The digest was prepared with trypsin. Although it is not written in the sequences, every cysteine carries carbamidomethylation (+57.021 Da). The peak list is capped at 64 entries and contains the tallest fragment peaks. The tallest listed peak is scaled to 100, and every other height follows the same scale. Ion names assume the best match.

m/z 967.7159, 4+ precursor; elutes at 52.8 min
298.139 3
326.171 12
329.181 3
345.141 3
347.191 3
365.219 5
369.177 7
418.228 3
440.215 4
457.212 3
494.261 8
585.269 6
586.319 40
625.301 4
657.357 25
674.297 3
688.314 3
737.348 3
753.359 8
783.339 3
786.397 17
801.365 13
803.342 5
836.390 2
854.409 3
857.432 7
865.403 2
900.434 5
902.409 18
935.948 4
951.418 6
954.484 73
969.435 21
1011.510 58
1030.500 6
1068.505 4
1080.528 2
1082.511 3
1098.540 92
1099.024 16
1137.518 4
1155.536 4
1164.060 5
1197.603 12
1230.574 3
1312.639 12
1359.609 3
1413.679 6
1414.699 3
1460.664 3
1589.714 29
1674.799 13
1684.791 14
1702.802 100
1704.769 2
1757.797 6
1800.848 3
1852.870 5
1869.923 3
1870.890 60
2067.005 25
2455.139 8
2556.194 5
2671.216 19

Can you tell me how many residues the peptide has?
A total of 37 residues.

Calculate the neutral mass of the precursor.
The value is 3866.834 Da, the product of (m/z − 1.00728) and 4.

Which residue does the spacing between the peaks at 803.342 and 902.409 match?
The gap amounts to 99.067; the matching residue is valine (V) at residue mass 99.068.

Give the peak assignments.
347.191 y3; 418.228 y4; 586.319 y6; 657.357 y7; 329.181 y7++; 786.397 y8; 857.432 y9; 954.484 y10; 1011.510 y11; 1098.540 y12; 1197.603 y13; 1312.639 y14; 1413.679 y15; 674.297 b6; 803.342 b7; 902.409 b8; 1030.500 b9; 1230.574 b11; 1359.609 b12; 1460.664 b13; 1589.714 b14; 1702.802 b15; 900.434 b16++; 1870.890 b17; 935.948 b17++; 2067.005 b19; 1164.060 b21++; 2455.139 b22; 2556.194 b23; 2671.216 b24; 1080.528 y12-H2O; 298.139 b3-NH3; 1684.791 b15-H2O; 1852.870 b17-H2O; 1155.536 b21-NH3++; 1674.799 a15; 326.171 internal-PVE; 345.141 internal-QTD; 365.219 internal-PAPV; 369.177 internal-PAEA; 440.215 internal-PAAEA; 457.212 internal-PVEM; 494.261 internal-PAPVE; 585.269 internal-PVEMQ; 625.301 internal-PAPVEM

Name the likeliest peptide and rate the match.
KEGETEEVKAEETEIPAPVEMQTDVSGPAEAPAAEAK
Estimated probability: 99%

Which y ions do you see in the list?
y3, y4, y6, y7, y8, y9, y10, y11, y12, y13, y14 and y15.

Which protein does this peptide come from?
SAM-dependent MTase RsmB/NOP-type domain-containing protein (SMACR_01688, A0A8S9A375), residues 844 to 880.

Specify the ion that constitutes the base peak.
m/z 1702.802 is due to b15, that is, the first 15 residues (KEGETEEVKAEETEI), charge 1+.